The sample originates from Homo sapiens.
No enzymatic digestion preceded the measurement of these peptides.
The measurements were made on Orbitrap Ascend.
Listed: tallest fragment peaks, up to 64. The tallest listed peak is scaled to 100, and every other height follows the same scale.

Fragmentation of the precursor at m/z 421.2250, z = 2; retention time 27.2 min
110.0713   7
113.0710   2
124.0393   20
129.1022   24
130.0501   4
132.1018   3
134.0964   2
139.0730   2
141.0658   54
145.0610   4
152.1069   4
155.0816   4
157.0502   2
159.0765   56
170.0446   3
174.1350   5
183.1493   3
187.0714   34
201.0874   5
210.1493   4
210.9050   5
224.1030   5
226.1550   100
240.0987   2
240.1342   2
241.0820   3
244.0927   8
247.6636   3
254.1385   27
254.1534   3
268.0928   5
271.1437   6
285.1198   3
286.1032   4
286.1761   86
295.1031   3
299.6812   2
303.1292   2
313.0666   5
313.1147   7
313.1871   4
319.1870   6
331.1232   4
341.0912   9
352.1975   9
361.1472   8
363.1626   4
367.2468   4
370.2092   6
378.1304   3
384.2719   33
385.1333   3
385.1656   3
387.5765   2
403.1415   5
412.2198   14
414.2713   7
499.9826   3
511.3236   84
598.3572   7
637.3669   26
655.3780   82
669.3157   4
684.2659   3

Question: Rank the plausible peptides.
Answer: GEGSPKPGI (99%)

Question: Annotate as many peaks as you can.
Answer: 132.10 y1+, 145.06 int GS, 155.08 int PG, 159.08 a2+, 187.07 b2+, 226.16 int PK, 244.09 b3+, 286.18 y3+, 299.68 y6++, 303.13 a4+, 313.11 b4-H2O+, 313.19 int SPK, 319.19 y7-H2O++, 331.12 b4+, 370.21 int GSPK, 412.22 precursor-H2O++, 414.27 y4+, 511.32 y5+, 598.36 y6+, 637.37 y7-H2O+, 655.38 y7+

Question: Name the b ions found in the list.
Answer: b2, b3 and b4.